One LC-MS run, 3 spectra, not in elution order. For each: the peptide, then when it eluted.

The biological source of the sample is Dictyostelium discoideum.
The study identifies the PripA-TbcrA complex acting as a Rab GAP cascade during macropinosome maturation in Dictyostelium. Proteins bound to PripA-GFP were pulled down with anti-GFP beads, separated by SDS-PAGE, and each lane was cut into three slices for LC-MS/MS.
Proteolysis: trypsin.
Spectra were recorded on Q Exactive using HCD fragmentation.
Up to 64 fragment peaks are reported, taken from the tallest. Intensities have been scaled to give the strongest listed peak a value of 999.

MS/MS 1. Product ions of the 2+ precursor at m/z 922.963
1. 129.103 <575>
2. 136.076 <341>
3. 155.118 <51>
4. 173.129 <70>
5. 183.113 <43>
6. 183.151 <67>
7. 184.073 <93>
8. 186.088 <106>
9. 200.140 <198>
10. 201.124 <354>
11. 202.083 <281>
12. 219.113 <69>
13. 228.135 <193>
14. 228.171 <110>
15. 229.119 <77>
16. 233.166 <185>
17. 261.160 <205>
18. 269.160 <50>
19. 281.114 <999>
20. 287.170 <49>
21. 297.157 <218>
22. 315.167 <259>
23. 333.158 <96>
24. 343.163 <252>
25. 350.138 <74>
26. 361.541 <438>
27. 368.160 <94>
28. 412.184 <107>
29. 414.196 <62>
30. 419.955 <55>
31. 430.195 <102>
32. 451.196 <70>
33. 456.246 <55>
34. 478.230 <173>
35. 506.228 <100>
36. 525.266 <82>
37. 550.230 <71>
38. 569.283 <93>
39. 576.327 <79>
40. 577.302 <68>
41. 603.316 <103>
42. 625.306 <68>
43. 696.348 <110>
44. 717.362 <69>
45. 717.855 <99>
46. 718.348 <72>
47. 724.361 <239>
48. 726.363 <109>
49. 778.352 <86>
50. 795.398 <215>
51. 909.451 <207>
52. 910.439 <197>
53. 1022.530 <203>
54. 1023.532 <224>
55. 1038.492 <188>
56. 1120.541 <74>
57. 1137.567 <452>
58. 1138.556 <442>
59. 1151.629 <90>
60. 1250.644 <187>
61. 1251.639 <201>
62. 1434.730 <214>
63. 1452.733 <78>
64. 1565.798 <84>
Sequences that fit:
- VKEGYFANIDINSLFD	99%
Annotated peaks: y2 at 281.11, b2 at 228.17, b5 at 577.30, b6 at 724.36, b7 at 795.40, b8 at 909.45, b9 at 1022.53, b10 at 1137.57, b10^2 at 569.28, b11 at 1250.64, b13^2 at 726.36, b10-17 at 1120.54, b13-18^2 at 717.36, b13-17^2 at 717.86, internal-KEG-18 at 297.16, internal-KEG at 315.17, internal-FAN at 333.16, internal-NID at 343.16, internal-EGY at 350.14, internal-GYF at 368.16, internal-DINS at 430.20, internal-NIDI at 456.25, internal-KEGY at 478.23, Imm-Y at 136.08, b9+i at 1023.53, b11+i at 1251.64
Retention time: 72.6 min

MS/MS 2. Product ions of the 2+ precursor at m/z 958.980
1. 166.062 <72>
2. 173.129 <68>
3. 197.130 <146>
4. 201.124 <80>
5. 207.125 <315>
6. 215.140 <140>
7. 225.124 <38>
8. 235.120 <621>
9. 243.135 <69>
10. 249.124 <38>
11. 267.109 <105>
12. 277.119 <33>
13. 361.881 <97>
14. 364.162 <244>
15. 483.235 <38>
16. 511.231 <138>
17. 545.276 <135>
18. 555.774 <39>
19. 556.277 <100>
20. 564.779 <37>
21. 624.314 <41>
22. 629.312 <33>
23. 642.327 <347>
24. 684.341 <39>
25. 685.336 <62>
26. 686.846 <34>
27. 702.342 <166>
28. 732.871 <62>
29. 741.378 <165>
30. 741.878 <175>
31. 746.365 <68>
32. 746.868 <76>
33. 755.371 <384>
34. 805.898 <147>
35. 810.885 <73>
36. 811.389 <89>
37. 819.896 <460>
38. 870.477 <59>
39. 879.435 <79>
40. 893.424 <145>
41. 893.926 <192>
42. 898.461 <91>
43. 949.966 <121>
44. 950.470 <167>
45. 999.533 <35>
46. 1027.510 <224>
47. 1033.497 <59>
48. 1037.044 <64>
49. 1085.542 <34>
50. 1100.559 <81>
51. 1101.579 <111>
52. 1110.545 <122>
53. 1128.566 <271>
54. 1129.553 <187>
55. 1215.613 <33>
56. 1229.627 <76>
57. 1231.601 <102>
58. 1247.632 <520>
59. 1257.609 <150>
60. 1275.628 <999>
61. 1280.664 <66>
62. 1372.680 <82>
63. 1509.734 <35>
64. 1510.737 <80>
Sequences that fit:
- ELESSRPVETFPHEFL	99%
Annotated peaks: y4 at 545.28, y5 at 642.33, y10 at 1215.61, b2 at 243.14, b6 at 702.34, b8 at 898.46, b9 at 1027.51, b10 at 1128.57, b10^2 at 564.78, b11 at 1275.63, b12 at 1372.68, b12^2 at 686.85, b13 at 1509.73, b13^2 at 755.37, b14^2 at 819.90, b15^2 at 893.42, y5-18 at 624.31, y9-18 at 1100.56, b2-18 at 225.12, b6-18 at 684.34, b10-18 at 1110.55, b10-18^2 at 555.77, b10-17^2 at 556.28, b11-18 at 1257.61, b11-18^2 at 629.31, b13-18^2 at 746.37, b13-17^2 at 746.87, b14-18^2 at 810.89, b14-17^2 at 811.39, a2 at 215.14, a8 at 870.48, a11 at 1247.63, parent-18^2 at 949.97, parent-17^2 at 950.47, internal-PV at 197.13, internal-PH-28 at 207.13, internal-PH at 235.12, internal-TF at 249.12, internal-HE at 267.11, internal-EF at 277.12, internal-PHE at 364.16, internal-TFPH at 483.24, internal-FPHE at 511.23, b15^2+i at 893.93
Retention time: 50.2 min

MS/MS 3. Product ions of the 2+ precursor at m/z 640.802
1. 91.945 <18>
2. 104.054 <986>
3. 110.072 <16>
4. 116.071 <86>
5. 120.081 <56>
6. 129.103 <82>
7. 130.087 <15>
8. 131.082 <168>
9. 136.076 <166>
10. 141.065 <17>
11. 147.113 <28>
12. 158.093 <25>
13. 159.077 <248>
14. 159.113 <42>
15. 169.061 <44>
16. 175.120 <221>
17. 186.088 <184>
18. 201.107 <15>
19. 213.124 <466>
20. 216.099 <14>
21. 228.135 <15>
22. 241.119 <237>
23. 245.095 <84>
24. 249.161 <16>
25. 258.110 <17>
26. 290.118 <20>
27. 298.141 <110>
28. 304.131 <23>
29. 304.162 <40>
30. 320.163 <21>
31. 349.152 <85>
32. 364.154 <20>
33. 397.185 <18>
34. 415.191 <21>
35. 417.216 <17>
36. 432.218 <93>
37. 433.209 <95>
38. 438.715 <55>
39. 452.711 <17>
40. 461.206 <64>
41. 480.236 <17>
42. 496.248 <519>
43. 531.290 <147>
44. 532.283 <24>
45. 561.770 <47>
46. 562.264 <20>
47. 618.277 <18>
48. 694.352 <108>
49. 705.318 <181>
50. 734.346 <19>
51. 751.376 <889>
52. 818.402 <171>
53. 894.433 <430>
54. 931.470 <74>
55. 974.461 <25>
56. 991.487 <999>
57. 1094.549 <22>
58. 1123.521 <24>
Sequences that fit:
- SAMPE(+14.02)GYVQER	90%
Annotated peaks: y1 at 175.12, y2 at 304.16, y3 at 432.22, y4 at 531.29, y5 at 694.35, y6 at 751.38, y7 at 894.43, y8 at 991.49, y8^2 at 496.25, y9^2 at 561.77, b2 at 159.08, b3 at 290.12, y1-17 at 158.09, y3-17 at 415.19, y6-17 at 734.35, y7-18^2 at 438.72, y8-17 at 974.46, b2-18 at 141.07, a2 at 131.08, internal-PE(+14.02)-28 at 213.12, internal-VQ at 228.14, internal-PE(+14.02) at 241.12, internal-QE at 258.11, internal-PE(+14.02)G at 298.14, internal-GYV at 320.16, internal-E(+14.02)GY at 364.15, internal-PE(+14.02)GY at 461.21, Imm-M at 104.05, Imm-Y at 136.08
Retention time: 31.1 min